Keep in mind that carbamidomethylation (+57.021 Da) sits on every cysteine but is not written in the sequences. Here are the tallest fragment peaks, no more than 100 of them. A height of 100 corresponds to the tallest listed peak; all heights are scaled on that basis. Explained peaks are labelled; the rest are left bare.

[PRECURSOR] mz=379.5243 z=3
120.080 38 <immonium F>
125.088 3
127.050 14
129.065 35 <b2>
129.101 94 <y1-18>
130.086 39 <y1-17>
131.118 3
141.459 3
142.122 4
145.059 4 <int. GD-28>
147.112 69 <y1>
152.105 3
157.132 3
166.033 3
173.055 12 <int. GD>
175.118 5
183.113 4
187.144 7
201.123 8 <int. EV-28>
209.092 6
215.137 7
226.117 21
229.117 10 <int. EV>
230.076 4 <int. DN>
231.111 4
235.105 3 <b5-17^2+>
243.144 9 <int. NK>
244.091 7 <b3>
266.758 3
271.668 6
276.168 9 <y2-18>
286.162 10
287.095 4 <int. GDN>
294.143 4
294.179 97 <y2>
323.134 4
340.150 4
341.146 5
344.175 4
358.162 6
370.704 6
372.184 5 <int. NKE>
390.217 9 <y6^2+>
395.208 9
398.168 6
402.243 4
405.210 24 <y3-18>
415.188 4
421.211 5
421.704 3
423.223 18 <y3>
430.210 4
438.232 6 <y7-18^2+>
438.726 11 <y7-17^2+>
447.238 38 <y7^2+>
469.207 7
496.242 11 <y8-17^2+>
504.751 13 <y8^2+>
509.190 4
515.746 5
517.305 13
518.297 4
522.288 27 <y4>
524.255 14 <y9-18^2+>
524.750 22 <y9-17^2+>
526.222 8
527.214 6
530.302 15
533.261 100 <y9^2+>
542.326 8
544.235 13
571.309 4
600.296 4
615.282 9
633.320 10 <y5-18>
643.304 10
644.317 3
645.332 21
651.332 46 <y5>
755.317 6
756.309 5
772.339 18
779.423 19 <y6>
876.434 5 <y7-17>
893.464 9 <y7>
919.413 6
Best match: AGDNKEVEFK
Confidence: confident, 99%
Modified residues: none; Theoretical neutral mass: 1135.5510 Da; Precursor mass error: +0.1 ppm; Matched intensity: 71%; Bond coverage: 9 of 9; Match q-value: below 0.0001; Organism: Caenorhabditis elegans; Neutral mass: 1135.551 Da; Stretches of unproven order: none

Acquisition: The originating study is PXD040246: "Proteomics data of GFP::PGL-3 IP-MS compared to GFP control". Sample from Caenorhabditis elegans. Sample conditions: material: embryos; treatment: heat stress (26 °C); extract: GFP-Trap immunoprecipitation. The protein sample was treated with trypsin for digestion. The instrument in this experiment was Orbitrap Exploris 480; ions were fragmented by HCD.